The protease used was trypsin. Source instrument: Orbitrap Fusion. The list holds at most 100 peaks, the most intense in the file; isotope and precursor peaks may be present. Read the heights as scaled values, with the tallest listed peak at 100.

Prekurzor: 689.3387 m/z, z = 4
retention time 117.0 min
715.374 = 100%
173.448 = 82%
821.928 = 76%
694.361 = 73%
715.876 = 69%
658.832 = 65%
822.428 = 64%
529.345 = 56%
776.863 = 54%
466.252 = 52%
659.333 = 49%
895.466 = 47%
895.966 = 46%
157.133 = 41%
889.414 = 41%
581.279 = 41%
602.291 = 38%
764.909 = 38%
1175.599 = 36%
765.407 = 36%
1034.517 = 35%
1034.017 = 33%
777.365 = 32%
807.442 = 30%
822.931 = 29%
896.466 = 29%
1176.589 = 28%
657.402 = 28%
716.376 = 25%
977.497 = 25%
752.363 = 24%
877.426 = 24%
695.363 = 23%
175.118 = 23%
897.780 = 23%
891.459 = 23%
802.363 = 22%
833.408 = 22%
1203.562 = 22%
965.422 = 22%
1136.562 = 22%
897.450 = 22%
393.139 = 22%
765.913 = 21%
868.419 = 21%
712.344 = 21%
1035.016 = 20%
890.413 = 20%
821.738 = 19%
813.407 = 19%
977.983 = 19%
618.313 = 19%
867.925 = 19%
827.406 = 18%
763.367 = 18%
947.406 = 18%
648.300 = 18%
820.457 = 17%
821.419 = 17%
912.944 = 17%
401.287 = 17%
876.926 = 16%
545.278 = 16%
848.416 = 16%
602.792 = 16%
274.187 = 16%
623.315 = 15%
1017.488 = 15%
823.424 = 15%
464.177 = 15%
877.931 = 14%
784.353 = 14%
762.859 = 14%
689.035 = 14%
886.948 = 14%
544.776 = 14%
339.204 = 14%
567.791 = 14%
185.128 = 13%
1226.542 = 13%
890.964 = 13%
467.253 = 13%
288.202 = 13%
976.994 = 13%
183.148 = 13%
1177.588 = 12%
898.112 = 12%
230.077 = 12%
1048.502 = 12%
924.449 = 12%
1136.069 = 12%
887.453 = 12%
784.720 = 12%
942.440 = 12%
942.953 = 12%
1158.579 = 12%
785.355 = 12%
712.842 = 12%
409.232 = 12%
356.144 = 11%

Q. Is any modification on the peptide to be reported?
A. No.

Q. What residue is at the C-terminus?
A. Arginine (R).

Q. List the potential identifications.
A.
1) VGTEDSVNYFNVLIDAKHEYGEVR, probability 99%

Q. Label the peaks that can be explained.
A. 175.118 [y1+]; 274.187 [y2+]; 544.776 [y9++]; 545.278 [y9++ M+1]; 602.291 [y10++]; 602.792 [y10++ M+1]; 623.315 [y5+]; 658.832 [y11++]; 659.333 [y11++ M+1]; 715.374 [y12++]; 715.876 [y12++ M+1]; 716.376 [y12++ M+2]; 752.363 [y6+]; 764.909 [y13++]; 765.407 [y13++ M+1]; 765.913 [y13++ M+2]; 784.353 [b8-H2O+]; 784.720 [b21+++]; 785.355 [b8-H2O+ M+1]; 802.363 [b8+]; 813.407 [y14-NH3++]; 821.928 [y14++]; 822.428 [y14++ M+1]; 822.931 [y14++ M+2]; 886.948 [y15-NH3++]; 887.453 [y15-NH3++ M+1]; 889.414 [y7+]; 890.413 [y7+ M+1]; 895.466 [y15++]; 895.966 [y15++ M+1]; 896.466 [y15++ M+2]; 924.449 [b17-H2O++]; 947.406 [b9-H2O+]; 965.422 [b9+]; 976.994 [y16++]; 977.497 [y16++ M+1]; 1034.017 [y17++]; 1034.517 [y17++ M+1]; 1035.016 [y17++ M+2]; 1203.562 [y10+]; 1226.542 [b11+]

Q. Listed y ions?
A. y1, y2, y5, y6, y7, y9, y10, y11, y12, y13, y14, y15, y16 and y17.

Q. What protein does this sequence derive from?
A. OadG family protein (WMQ36_28290, A0ABV1DES6, Enterocloster hominis), residues 78 to 101.